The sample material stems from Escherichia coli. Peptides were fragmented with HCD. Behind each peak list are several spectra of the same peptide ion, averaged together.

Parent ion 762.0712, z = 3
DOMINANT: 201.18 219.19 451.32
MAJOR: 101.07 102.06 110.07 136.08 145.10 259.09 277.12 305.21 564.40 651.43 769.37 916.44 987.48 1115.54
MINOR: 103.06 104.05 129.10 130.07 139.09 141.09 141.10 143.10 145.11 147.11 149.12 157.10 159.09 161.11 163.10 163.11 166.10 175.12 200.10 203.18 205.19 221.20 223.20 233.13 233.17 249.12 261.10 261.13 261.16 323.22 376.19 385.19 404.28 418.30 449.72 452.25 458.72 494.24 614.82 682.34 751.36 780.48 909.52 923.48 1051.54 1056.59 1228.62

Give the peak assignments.
y1 +K(itraq8) (451.32) | y2 +L (564.40) | y3 +S (651.43) | y4 +E (780.48) | y5 +E (909.52) | y6 +F (1056.59) | b1 +(itraq8)-M(ox) (452.25) | b3 +TE (682.34) | b4 +S (769.37) | b5 +F (916.44) | b6 +A (987.48) | b7 +Q (1115.54) | b8 +L (1228.62) | b4-H2O (751.36) | b6-CH4SO (923.48) | b7-CH4SO (1051.54) | imm(Q) (101.07) | imm(E) (102.06) | imm(M) (104.05) | tag ion (305.21)

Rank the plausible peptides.
(itraq8)-M(ox)TESFAQLFEESLK(itraq8)
Confidence: 0.99